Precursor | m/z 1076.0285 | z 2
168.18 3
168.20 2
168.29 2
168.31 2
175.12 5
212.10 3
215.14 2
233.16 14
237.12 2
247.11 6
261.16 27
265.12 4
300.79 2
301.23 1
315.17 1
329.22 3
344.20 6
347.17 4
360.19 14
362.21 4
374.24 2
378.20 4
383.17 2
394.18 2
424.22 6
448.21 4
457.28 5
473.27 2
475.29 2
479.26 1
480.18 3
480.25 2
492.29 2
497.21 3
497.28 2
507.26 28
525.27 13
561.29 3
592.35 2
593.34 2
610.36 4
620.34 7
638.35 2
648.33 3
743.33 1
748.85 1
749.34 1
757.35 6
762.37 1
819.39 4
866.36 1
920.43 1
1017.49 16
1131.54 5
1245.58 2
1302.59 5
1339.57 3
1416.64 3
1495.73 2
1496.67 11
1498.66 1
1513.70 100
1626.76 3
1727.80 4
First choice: FLYTIPNGNNPTGNSLTGDR
How sure: high, 99%
Mods: none
Chemical formula: C93H143N27O32
Calculated mass: 2150.0392 Da
Cleavages seen: 17 of 19
Source protein: Kynurenine/alpha-aminoadipate aminotransferase, mitochondrial (Aadat, Q64602)
Location: 193-212
Organism: Rattus norvegicus
Peak identities: y1 +R at 175.12, y3 +GD at 347.17, y4 +T at 448.21, y5 +L at 561.29, y6 +S at 648.33, y7 +N at 762.37, y8 +G at 819.39, y9 +T at 920.43, y10 +P at 1017.49, y11 +N at 1131.54, y12 +N at 1245.58, y13 +G at 1302.59, y14 +N at 1416.64, y15 +P at 1513.70, y15²⁺ at 757.35, y16 +I at 1626.76, y17 +T at 1727.80, b2 +FL at 261.16, b3 +Y at 424.22, b4 +T at 525.27, b5 +I at 638.35, y15-NH3 at 1496.67, b4-H2O at 507.26, b5-H2O at 620.34, a2 at 233.16, a4 at 497.28, a5 at 610.36, int PN at 212.10, int TI at 215.14, int YT-CO at 237.12, int YT-H2O at 247.11, int YT at 265.12, int LYT-H2O at 360.19, int LYT at 378.20, int PNGN at 383.17, int PNGNN at 497.21

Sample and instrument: The sample analysed here came from Rattus norvegicus. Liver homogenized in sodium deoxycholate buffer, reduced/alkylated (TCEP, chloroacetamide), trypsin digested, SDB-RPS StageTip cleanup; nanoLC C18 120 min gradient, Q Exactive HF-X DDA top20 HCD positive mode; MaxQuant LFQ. Sample details: strain: Sprague-Dawley; material: liver; treatment: none (standard diet alone); dose: 0 mg/kg body weight; medium: standard diet; time: 12 weeks. The proteins had been digested by trypsin. Ion dissociation was performed by HCD.